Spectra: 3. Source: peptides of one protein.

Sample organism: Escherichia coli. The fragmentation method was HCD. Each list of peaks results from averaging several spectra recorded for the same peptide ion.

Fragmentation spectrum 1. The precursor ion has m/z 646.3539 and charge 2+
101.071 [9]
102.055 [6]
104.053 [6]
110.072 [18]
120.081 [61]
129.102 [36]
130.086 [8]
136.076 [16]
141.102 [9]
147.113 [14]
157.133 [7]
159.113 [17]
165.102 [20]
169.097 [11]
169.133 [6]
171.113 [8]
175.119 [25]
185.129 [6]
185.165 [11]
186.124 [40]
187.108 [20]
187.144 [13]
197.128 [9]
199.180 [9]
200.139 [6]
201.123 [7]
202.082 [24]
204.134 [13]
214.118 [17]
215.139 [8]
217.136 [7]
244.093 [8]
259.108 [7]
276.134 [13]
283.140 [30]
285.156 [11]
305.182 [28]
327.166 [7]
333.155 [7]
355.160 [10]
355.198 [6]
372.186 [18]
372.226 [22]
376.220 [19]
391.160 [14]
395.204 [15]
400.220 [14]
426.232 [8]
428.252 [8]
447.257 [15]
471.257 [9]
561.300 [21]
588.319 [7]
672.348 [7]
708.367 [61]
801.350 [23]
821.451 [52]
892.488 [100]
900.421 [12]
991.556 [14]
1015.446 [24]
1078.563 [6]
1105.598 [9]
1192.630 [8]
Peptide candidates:
#1 VSNVAIFNAATGK | 99%
Fragment annotation:
- 892.488: y9
- 120.081: F immonium
- 708.367: y7
- 821.451: y8
- 186.124: y2-H2O
- 129.102: y1-H2O
- 283.140: b3-H2O
- 305.182: y3
- 202.082: internal SN
- 372.226: a4
- 561.300: y6
- 187.108: b2
- 376.220: y4
- 372.186: internal SNVA
- 214.118: internal NV
- 159.113: a2
- 447.257: y5
- 991.556: y10
- 147.113: y1
- 400.220: b4
- 204.134: y2
- 169.097: b2-H2O
- 285.156: internal NVA
- 471.257: b5
- 1105.598: y11
- 130.086: y1-NH3
- 171.113: internal VA
- 1192.630: y12
- 333.155: internal FNA
- 157.133: internal AI-CO
- 185.129: internal AI

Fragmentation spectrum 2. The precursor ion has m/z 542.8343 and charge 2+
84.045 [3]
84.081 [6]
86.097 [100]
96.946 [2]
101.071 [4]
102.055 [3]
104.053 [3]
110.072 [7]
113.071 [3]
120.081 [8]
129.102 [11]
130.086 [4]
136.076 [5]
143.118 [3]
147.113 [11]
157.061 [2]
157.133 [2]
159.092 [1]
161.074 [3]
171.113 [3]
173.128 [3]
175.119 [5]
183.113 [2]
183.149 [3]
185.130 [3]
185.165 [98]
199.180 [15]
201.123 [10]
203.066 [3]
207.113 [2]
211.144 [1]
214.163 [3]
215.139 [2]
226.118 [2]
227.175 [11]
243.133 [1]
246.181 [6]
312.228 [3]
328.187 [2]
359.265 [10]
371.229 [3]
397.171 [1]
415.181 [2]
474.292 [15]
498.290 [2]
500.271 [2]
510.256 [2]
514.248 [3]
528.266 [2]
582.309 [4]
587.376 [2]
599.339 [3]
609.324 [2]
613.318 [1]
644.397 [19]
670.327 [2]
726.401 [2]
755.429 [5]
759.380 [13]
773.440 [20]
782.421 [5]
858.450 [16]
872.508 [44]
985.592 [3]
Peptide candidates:
#1 VIVEGIN[Deamidated]LVK | 99%
Fragment annotation:
- 86.097: L/I immonium
- 185.165: a2
- 872.508: y8
- 773.440: y7
- 644.397: y6
- 474.292: y4
- 129.102: y1-H2O
- 147.113: y1
- 359.265: y3
- 84.081: K-NH3 immonium
- 246.181: y2
- 755.429: y7-H2O
- 130.086: y1-NH3
- 985.592: y9
- 312.228: b3
- 84.045: E-H2O immonium
- 102.055: E immonium
- 143.118: internal GI-CO
- 171.113: internal GI
- 328.187: internal N[Deamidated]LV
- 498.290: b5
- 587.376: y5
- 726.401: b7
- 415.181: internal EGIN[Deamidated]

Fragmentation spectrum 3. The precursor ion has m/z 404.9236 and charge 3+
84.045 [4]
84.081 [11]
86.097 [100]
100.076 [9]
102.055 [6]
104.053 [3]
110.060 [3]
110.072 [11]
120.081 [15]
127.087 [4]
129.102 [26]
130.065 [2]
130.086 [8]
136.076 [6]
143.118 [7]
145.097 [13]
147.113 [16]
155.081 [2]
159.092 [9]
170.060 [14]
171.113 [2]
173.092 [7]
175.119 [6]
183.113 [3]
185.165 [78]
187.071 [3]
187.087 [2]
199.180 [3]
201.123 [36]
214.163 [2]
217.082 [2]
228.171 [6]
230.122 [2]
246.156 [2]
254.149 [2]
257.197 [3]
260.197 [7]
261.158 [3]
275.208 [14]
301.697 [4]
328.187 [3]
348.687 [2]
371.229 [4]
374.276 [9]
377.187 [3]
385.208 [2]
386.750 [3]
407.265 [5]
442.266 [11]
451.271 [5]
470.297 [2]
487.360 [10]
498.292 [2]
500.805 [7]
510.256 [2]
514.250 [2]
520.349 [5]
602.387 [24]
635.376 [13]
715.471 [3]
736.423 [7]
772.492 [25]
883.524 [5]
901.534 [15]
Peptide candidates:
#1 VIVEGIN[Deamidated]LVKK | 99%
Fragment annotation:
- 86.097: L/I immonium
- 185.165: a2
- 129.102: y1-H2O
- 772.492: y7
- 602.387: y5
- 147.113: y1
- 901.534: y8
- 275.208: y2
- 84.081: K-NH3 immonium
- 442.266: y8-H2O²⁺
- 487.360: y4
- 374.276: y3
- 130.086: y1-NH3
- 143.118: internal GI-CO
- 500.805: y9²⁺
- 228.171: internal VK
- 102.055: E immonium
- 451.271: y8²⁺
- 883.524: y8-H2O
- 84.045: E-H2O immonium
- 301.697: y5²⁺
- 328.187: internal N[Deamidated]LV
- 386.750: y7²⁺
- 257.197: y2-H2O
- 187.071: internal EG
- 715.471: y6
- 498.292: b5
- 470.297: a5
- 171.113: internal GI

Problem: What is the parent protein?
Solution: Large ribosomal subunit protein uL24 (rplX, P60624).

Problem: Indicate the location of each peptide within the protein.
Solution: VIVEGINLVK (34-43), VIVEGINLVKK (34-44), VSNVAIFNAATGK (67-79).

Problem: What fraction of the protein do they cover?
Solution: 24/104 residues (23%).